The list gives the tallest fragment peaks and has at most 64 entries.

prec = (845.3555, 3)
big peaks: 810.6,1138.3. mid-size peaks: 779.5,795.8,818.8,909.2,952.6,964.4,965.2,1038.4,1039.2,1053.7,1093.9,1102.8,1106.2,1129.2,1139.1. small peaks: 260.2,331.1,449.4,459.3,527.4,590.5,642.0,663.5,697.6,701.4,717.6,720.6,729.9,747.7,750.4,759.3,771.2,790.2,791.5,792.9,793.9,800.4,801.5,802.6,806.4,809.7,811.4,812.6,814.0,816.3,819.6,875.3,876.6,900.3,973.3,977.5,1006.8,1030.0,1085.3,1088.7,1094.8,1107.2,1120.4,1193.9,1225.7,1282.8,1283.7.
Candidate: MQAQMQMQM[+15.9949]QGGDTDSSTLGHHV
Confidence: 70%
Lower-ranked matches: MQAQMQM[+15.9949]QMQGGDTDSSTLGHHV [25%]
Species: Rattus norvegicus; Observed mass: 2533.045 Da
Ion assignments (best match): 260.2 (b2), 449.4 (y4), 459.3 (b4), 527.4 (y10 2+), 590.5 (b5), 642.0 (y13 2+), 663.5 (y6), 701.4 (b6-NH3), 750.4 (y7), 779.5 (y15 2+), 909.2 (y17 2+), 952.6 (y9), 964.4 (y18-H2O 2+ or y18-NH3 2+), 973.3 (y18 2+), 977.5 (b8), 1038.4 (y19 2+), 1053.7 (y10), 1093.9 (y20-H2O 2+ or y20-NH3 2+), 1102.8 (y20 2+), 1129.2 (y21-H2O 2+), 1138.3 (y21 2+), 1225.7 (y12), 1282.8 (y13), 1283.7 (y13 isotope)

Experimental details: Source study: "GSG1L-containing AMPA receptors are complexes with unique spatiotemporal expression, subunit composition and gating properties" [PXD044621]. Sample origin: Rattus norvegicus. The sample: material: brain membranes; extract: affinity purified protein complexes, in-gel tryptic digest. The sample was digested using trypsin. Instrument: LTQ Orbitrap Elite. Fragment m/z values are accurate only to about 0.5.